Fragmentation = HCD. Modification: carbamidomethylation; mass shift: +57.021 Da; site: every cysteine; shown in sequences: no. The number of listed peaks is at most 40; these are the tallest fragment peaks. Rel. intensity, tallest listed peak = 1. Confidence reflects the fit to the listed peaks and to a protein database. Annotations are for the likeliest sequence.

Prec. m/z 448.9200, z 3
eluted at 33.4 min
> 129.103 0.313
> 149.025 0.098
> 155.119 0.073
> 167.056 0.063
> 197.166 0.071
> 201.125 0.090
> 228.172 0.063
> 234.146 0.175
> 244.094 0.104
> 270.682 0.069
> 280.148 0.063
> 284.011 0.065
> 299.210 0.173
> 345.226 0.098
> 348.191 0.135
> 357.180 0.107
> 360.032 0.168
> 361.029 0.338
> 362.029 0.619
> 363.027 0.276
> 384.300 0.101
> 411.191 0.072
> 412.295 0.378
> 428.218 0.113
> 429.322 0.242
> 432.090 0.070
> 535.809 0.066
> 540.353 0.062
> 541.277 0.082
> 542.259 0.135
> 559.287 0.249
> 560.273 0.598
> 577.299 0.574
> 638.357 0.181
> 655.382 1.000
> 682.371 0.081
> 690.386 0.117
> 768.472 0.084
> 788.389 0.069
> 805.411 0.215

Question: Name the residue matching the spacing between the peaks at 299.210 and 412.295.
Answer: Taking the difference yields 113.085, in agreement with leucine or isoleucine (L/I), residue mass 113.084.

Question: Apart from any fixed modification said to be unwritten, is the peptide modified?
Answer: None.

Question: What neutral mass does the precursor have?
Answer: From (m/z − 1.00728) × 3 we get 1343.738 Da.

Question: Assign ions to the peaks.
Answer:
m/z 234.146: y2 +SK
m/z 348.191: y3 +N
m/z 577.299: y5 +QT
m/z 690.386: y6 +L
m/z 805.411: y7 +D
m/z 228.172: b2 +KV
m/z 299.210: b3 +A
m/z 412.295: b4 +L
m/z 540.353: b5 +Q
m/z 270.682: b5++
m/z 655.382: b6 +D
m/z 768.472: b7 +L
m/z 129.103: y1-H2O
m/z 559.287: y5-H2O
m/z 560.273: y5-NH3
m/z 280.148: y5-H2O++
m/z 788.389: y7-NH3
m/z 638.357: b6-NH3
m/z 384.300: a4
m/z 244.094: int QD
m/z 357.180: int LQD
m/z 428.218: int ALQD

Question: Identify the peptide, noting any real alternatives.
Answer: KVALQDLQTNSK, high